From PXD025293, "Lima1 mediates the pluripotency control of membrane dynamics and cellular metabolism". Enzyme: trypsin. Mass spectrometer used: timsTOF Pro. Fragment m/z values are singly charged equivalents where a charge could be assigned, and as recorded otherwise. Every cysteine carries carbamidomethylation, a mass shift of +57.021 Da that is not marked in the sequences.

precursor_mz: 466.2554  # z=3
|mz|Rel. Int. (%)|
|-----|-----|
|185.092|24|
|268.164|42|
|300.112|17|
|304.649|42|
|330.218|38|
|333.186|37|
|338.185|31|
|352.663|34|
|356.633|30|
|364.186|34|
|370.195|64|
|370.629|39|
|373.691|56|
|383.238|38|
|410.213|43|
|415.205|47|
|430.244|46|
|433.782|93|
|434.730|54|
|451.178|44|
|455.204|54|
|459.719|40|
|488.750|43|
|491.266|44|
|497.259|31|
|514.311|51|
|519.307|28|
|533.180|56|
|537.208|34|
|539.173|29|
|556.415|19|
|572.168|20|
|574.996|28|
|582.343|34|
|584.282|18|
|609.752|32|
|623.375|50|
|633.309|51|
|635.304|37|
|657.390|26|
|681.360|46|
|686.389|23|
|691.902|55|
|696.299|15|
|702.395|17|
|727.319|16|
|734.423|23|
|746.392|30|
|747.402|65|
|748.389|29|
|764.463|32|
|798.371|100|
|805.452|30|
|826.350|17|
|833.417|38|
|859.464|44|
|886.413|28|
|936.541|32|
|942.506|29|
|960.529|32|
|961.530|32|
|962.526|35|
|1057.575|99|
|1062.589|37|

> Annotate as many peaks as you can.
333.19	y(3) +GTR
633.31	y(5) +YH
746.39	y(6) +L
859.46	y(7) +L
430.24	y(7)^2
960.53	y(8) +T
1057.58	y(9) +P
764.46	b(7)
942.51	y(8)-H2O
961.53	y(8) iso1
962.53	y(8) iso2

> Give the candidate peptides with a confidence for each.
PEIPTLLYHGTR
Confidence: almost certain, 98%

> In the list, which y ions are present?
y3, y5, y6, y7, y8 and y9.

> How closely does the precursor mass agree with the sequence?
The expected m/z is 466.2576, making the error -4.8 ppm.

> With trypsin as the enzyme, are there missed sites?
No, none.

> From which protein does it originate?
Lymphocyte-specific helicase (Hells, Q60848), residues 278 to 289.